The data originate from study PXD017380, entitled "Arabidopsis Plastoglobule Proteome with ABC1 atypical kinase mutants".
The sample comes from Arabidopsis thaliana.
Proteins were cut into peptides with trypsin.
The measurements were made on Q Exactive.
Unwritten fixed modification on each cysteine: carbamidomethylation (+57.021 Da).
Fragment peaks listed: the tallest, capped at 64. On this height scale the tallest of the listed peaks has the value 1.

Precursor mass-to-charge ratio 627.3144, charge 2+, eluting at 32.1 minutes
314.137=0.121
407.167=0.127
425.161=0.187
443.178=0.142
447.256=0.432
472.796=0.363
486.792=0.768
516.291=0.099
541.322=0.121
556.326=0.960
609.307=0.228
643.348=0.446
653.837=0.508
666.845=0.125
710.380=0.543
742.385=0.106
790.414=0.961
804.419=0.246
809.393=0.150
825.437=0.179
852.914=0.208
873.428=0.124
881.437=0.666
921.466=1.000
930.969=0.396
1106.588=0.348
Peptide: unknown